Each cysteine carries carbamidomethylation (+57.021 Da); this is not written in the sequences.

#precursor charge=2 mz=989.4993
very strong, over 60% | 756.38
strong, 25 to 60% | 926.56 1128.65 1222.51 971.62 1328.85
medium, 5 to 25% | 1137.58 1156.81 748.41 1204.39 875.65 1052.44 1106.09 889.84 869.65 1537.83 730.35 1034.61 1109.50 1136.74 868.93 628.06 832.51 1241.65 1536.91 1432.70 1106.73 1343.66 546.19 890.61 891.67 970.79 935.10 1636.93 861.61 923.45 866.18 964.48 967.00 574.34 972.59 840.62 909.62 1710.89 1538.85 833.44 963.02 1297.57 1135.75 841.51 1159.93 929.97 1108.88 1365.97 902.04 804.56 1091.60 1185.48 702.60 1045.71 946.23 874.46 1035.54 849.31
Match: DNCFISIMAGIPIDYIK(+8)
ID confidence: 99%
Mods: a heavy SILAC label on K17; Formula: C83[13C]6H140N18[15N]2O26S2; Calculated mass: 1976.9831 Da; Mass error: +0.5 ppm; Explained intensity: 49%; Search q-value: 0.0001; Protein: Pyrroline-5-carboxylate reductase (proC, Q99TZ0); Protein positions: 89-105; Order taken from the database: D1-I5, M8-A9, P12-I13, D14-Y15, I16-K17
Peak annotations: y4 (546.19), y6 (756.38), y7 (869.65), y8 (926.56), y10 (1128.65), y11 (1241.65), y12 (1328.85), b9 (1052.44), b10 (1109.50), b11 (1222.51), b13 (1432.70), b15 (1710.89), y8-17 (909.62), b7-18 (832.51), b8-17 (964.48), b9-18 (1034.61), b10-18 (1091.60), b11-18 (1204.39)

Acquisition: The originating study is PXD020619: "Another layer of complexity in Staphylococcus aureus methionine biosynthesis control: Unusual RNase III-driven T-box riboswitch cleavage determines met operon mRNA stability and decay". This one is from Staphylococcus aureus subsp. aureus str. Newman. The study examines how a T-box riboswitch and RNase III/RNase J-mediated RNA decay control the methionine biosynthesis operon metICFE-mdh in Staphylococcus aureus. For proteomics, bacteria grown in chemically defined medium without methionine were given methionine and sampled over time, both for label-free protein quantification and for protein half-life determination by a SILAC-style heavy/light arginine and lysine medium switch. Peptides were produced with trypsin as the protease. Fragmentation was carried out by CID. Expect fragment mass errors of up to 0.5 m/z.